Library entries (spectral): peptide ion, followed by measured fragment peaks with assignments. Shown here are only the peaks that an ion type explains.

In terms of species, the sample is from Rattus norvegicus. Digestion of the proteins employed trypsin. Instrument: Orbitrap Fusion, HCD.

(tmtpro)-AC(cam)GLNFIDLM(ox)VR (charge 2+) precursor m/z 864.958
120.0808(16) "imm. F"
158.0923(6) "y1-NH3"
175.1190(33) "y1"
257.1606(5) "y2-NH3"
274.1873(8) "y2"
305.2144(18) "cleaved tag"
348.2566(17) "a1"
357.2240(7) "y3-CH4SO"
376.2516(27) "b1"
470.3085(81) "y4-CH4SO"
508.2882(4) "a2"
534.3066(15) "y4"
536.2819(9) "b2"
585.3354(8) "y5-CH4SO"
593.3036(12) "b3"
706.3870(12) "b4"
820.4301(18) "b5"
832.9587(100) "precursor-CH4SO^2"
845.4879(7) "y7-CH4SO"
939.5032(7) "a6"
959.5302(7) "y8-CH4SO"
967.4988(12) "b6"
1129.6367(6) "y10-CH4SO"
1195.6095(23) "b8"
1289.6643(10) "y11-CH4SO"
Reliability: firm, 99%

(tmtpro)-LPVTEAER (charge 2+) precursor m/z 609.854
158.0923(25) "y1-NH3"
175.1189(98) "y1"
280.1656(12) "internal-PVT-H2O"
298.1760(10) "internal-PVT"
302.1344(8) "internal-TEA"
304.1618(7) "y2"
305.2143(72) "cleaved tag"
358.1717(12) "y3-NH3"
375.1986(36) "y3"
390.3033(37) "a1"
418.2983(100) "b1"
427.2184(14) "internal-PVTE"
431.1768(9) "internal-TEAE"
498.2553(11) "internal-PVTEA"
605.2889(12) "y5"
614.4186(23) "b3"
627.2982(11) "internal-PVTEAE"
715.4653(9) "b4"
784.3823(19) "y7-NH3"
801.4088(76) "y7"
Reliability: firm, 99%

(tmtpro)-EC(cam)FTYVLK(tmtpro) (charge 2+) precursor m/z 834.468
136.0755(4) "imm. Y"
280.1115(3) "internal-C(cam)F-CO"
305.2145(42) "cleaved tag"
308.1064(8) "internal-C(cam)F"
391.1436(13) "internal-C(cam)FT-H2O"
406.2622(18) "a1"
409.1543(8) "internal-C(cam)FT"
434.2571(57) "b1"
451.3199(100) "y1"
564.4042(62) "y2"
566.2924(12) "a2"
594.2878(33) "b2"
663.4725(37) "y3"
713.3609(20) "a3"
741.3561(30) "b3"
814.4102(7) "a4"
824.3934(16) "b4-H2O"
825.4677(3) "precursor-H2O^2"
826.5355(23) "y4"
842.4038(52) "b4"
927.5828(11) "y5"
977.4725(20) "a5"
987.4567(24) "b5-H2O"
1005.4669(66) "b5"
1074.6510(5) "y6"
1076.5396(11) "a6"
1104.5354(53) "b6"
1217.6198(20) "b7"
1234.6809(11) "y7"
Reliability: firm, 99%